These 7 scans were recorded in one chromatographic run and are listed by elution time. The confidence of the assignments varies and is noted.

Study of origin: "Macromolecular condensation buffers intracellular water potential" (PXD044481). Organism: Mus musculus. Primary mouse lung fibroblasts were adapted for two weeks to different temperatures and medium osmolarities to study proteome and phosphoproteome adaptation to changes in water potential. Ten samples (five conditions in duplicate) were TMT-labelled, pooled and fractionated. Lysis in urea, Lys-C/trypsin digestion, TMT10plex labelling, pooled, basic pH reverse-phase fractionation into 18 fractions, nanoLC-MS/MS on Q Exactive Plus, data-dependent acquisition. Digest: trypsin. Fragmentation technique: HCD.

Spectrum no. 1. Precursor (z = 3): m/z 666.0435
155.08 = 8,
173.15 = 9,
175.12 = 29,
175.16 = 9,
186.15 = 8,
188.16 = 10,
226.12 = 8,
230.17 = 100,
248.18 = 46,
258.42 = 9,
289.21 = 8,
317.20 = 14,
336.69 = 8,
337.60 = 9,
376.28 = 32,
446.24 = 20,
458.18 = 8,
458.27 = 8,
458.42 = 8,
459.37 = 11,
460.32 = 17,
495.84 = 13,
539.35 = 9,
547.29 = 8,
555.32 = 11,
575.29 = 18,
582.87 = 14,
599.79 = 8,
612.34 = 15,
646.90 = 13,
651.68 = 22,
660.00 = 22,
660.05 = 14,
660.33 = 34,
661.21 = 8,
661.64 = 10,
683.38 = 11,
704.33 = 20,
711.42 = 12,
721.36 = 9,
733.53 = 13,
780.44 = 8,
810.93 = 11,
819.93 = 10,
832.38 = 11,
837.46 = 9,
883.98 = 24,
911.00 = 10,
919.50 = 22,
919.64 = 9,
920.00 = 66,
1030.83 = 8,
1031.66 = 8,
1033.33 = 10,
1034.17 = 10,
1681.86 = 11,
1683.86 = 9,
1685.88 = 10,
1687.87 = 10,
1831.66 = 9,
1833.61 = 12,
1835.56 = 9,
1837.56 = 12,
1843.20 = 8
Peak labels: 230.17 (whole tag), 289.21 (a1), 317.20 (b1), 376.28 (y1), 446.24 (b2), 460.32 (y4++), 495.84 (y5++), 539.35 (y6++), 547.29 (a3), 575.29 (b3), 582.87 (y7++), 646.90 (y8++), 704.33 (b4), 711.42 (y9++), 733.53 (y2), 810.93 (b11++), 832.38 (b5), 919.64 (y4)
Sequences that fit:
1) [+229.1629]-SEEEQSSASVK[+229.1629]K[+229.1629] (99%)
Bonds covered: 10 of 11

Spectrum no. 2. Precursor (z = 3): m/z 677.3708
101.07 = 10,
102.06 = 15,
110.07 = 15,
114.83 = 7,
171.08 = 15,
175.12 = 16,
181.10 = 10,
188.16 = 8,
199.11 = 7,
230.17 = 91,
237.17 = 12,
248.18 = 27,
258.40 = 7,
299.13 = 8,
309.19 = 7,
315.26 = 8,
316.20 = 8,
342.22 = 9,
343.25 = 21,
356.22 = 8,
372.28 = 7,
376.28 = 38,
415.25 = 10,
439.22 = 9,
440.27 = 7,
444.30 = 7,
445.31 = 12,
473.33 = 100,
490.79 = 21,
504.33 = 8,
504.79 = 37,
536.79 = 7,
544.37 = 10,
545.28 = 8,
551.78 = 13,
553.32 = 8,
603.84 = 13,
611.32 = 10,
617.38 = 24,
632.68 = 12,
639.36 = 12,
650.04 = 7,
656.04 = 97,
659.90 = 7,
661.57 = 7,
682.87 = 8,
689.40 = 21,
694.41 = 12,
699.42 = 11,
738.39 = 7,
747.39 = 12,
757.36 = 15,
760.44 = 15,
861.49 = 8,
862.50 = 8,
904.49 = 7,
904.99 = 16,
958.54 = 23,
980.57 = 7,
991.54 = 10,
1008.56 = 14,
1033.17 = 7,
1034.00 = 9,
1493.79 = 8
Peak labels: 102.06 (immonium E), 230.17 (whole tag), 237.17 (y2++), 376.28 (y1), 473.33 (y2), 536.79 (b7++), 656.04 (parent-CH4SO+++), 689.40 (y4), 760.44 (y5), 861.49 (y6), 862.50 (y6 M+1), 958.54 (y7), 1008.56 (b7-CH4SO), 1493.79 (b12-CH4SO)
Sequences that fit:
1) [+229.1629]-M[+15.9949]LREPAEPTASEPK[+229.1629] (90%)
Bonds covered: 6 of 13

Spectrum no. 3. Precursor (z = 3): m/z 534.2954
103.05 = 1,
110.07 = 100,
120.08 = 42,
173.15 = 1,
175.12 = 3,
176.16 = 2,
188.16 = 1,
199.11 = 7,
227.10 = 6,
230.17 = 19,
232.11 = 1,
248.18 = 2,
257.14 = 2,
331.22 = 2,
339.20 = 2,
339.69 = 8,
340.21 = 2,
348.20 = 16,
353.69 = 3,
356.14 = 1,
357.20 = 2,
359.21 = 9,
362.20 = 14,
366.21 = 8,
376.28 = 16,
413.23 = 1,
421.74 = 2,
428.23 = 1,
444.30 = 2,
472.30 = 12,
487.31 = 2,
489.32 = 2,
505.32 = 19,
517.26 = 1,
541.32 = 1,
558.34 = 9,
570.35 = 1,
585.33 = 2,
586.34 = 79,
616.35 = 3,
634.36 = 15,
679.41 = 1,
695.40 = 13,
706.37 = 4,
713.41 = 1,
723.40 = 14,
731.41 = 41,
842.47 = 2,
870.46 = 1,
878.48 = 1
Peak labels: 110.07 (immonium H), 120.08 (immonium F), 199.11 (int PE-CO), 227.10 (int PE), 230.17 (whole tag), 331.22 (a1), 353.69 (b4-NH3++), 356.14 (int PEE), 357.20 (y4-H2O++), 359.21 (b1), 362.20 (b4++), 366.21 (y4++), 376.28 (y1), 444.30 (a2), 472.30 (b2), 487.31 (y2-H2O), 505.32 (y2), 558.34 (a3), 586.34 (b3), 616.35 (y3-H2O), 634.36 (y3), 695.40 (a4), 706.37 (b4-NH3), 713.41 (y4-H2O), 723.40 (b4), 731.41 (y4), 842.47 (a5), 870.46 (b5), 878.48 (y5)
Sequences that fit:
1) [+229.1629]-ELNHFPEEK[+229.1629] (99%)
Bonds covered: 8 of 8

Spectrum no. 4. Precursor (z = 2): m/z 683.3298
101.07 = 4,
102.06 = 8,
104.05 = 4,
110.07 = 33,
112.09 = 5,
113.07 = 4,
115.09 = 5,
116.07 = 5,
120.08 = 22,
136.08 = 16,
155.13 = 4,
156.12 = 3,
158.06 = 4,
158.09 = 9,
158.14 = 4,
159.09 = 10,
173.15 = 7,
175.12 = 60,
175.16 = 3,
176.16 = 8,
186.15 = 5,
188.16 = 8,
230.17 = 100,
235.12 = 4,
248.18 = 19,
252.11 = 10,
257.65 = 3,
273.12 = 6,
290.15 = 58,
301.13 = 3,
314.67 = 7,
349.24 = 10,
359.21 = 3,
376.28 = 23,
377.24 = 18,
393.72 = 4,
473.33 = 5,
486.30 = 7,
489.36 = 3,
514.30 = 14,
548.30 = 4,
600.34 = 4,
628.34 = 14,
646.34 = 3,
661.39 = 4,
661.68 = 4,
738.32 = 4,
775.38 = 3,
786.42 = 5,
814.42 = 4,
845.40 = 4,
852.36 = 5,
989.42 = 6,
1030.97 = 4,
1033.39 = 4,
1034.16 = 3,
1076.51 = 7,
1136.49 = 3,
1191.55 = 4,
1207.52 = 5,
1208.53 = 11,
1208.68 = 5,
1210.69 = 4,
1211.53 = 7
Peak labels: 110.07 (immonium H), 112.09 (immonium R-NH3), 120.08 (immonium F), 158.09 (y1-NH3), 159.09 (immonium W), 175.12 (y1), 230.17 (whole tag), 252.11 (int HN), 273.12 (y2-NH3), 290.15 (y2), 301.13 (int NW), 349.24 (a1), 377.24 (b1), 486.30 (a2), 514.30 (b2), 600.34 (a3), 628.34 (b3), 738.32 (y5), 786.42 (a4), 814.42 (b4), 852.36 (y6), 989.42 (y7), 1076.51 (b6), 1191.55 (b7)
Sequences that fit:
1) [+229.1629]-FHNWFDDR (99%)
Bonds covered: 6 of 7

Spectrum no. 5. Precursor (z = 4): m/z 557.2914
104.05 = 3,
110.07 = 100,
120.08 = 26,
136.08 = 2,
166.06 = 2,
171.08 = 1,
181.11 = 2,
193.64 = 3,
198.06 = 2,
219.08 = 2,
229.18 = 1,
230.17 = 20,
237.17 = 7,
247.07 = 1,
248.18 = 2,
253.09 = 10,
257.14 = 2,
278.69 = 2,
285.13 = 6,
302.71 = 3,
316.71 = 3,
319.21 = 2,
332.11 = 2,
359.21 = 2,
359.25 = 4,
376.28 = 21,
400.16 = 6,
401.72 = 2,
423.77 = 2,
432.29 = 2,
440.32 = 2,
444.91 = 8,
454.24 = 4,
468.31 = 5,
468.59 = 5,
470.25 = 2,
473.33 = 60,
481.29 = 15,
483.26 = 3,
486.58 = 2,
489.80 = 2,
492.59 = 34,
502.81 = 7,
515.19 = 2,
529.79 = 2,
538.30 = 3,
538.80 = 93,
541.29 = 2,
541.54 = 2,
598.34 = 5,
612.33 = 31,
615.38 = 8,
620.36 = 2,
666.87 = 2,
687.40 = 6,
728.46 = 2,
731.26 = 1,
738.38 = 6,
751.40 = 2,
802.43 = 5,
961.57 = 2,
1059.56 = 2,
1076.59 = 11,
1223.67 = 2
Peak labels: 104.05 (immonium M), 110.07 (immonium H), 120.08 (immonium F), 193.64 (b1++), 219.08 (int DM-CO), 230.17 (whole tag), 237.17 (y2++), 247.07 (int DM), 253.09 (int HD), 257.14 (int FH-CO), 285.13 (int FH), 316.71 (b3++), 332.11 (int TDD), 359.25 (y1-NH3), 376.28 (y1), 400.16 (int DFH), 423.77 (b5++), 454.24 (b9+++), 468.31 (b2-NH3), 473.33 (y2), 481.29 (b6++), 492.59 (b10+++), 515.19 (int DDFH), 529.79 (b7-H2O++), 538.80 (b7++), 541.29 (parent-CH4SO++++), 541.54 (parent-CH4SO++++ M+1), 612.33 (b8++), 615.38 (b3-NH3), 620.36 (y3), 687.40 (y4-CH4SO), 728.46 (b4-NH3), 738.38 (b10++), 751.40 (y4), 802.43 (y5-CH4SO), 961.57 (b6), 1059.56 (b7-NH3), 1076.59 (b7), 1223.67 (b8)
Sequences that fit:
1) [+229.1629]-RVFITDDFHDMM[+15.9949]PK[+229.1629] (75%)
2) [+229.1629]-RVFITDDFHDM[+15.9949]MPK[+229.1629] (20%)
Positional isomers that this scan does not fully resolve.

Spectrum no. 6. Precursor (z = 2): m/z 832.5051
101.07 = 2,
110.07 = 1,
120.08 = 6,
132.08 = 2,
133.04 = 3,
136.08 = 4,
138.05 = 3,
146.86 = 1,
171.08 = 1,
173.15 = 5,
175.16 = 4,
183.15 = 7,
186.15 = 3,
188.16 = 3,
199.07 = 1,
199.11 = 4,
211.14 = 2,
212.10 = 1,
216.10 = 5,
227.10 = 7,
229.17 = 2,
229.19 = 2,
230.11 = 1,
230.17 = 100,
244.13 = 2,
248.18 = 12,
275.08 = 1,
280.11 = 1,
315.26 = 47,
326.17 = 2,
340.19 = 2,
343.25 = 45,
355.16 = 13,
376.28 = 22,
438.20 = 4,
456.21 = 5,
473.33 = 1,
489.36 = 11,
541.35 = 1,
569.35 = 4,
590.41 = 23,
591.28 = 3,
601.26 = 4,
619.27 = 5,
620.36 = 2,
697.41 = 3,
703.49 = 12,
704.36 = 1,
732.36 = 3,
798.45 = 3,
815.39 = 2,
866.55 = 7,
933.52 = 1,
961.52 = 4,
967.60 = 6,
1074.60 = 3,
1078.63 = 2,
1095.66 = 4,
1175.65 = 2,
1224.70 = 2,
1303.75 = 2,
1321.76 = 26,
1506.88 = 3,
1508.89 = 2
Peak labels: 101.07 (immonium Q), 136.08 (immonium Y), 199.11 (int PE-CO), 212.10 (int QT-H2O), 227.10 (int PE), 230.11 (int QT), 230.17 (whole tag), 315.26 (a1), 343.25 (b1), 355.16 (int PEQ), 376.28 (y1), 456.21 (int PEQT), 489.36 (y2), 541.35 (a3), 569.35 (b3), 590.41 (y3), 619.27 (int PEQTY), 697.41 (b4), 703.49 (y4), 732.36 (int PEQTYI), 798.45 (b5), 866.55 (y5), 933.52 (a6), 961.52 (b6), 967.60 (y6), 1074.60 (b7), 1078.63 (y7-NH3), 1095.66 (y7), 1175.65 (b8), 1224.70 (y8), 1303.75 (y9-H2O), 1321.76 (y9)
Sequences that fit:
1) [+229.1629]-IPEQTYITLK[+229.1629] (99%)
Bonds covered: 9 of 9

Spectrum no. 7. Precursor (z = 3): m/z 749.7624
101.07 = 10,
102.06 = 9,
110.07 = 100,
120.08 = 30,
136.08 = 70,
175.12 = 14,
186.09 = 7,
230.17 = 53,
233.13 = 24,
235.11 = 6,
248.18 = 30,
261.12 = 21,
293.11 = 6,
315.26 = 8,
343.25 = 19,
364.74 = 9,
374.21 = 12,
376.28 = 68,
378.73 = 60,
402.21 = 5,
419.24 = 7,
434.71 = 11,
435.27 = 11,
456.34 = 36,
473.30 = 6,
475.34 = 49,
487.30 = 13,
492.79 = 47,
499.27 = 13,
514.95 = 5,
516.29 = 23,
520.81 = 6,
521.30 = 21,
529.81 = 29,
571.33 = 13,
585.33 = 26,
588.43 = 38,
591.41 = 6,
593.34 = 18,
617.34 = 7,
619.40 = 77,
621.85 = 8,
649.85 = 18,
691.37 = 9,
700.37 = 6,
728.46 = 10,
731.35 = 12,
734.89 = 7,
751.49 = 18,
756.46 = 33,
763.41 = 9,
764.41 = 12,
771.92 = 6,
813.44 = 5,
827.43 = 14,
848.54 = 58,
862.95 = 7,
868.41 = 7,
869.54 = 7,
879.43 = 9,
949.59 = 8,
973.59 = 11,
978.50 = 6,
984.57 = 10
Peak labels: 101.07 (immonium Q), 102.06 (immonium E), 110.07 (immonium H), 136.08 (immonium Y), 186.09 (int GQ), 230.17 (whole tag), 233.13 (int PY-CO), 261.12 (int PY), 315.26 (a1), 343.25 (b1), 374.21 (int PYL), 376.28 (y1), 378.73 (b4++), 435.27 (b5++), 456.34 (b2), 475.34 (y2), 492.79 (b6++), 521.30 (b7++), 585.33 (b8++), 588.43 (y3), 591.41 (a3), 619.40 (b3), 649.85 (b9++), 691.37 (b10-H2O++), 700.37 (b10++), 728.46 (a4), 751.49 (y4), 756.46 (b4), 848.54 (y5), 869.54 (b5), 949.59 (y6), 984.57 (b6)
Sequences that fit:
1) [+229.1629]-IIYHLDGQETPYLVK[+229.1629] (99%)
Bonds covered: 14 of 14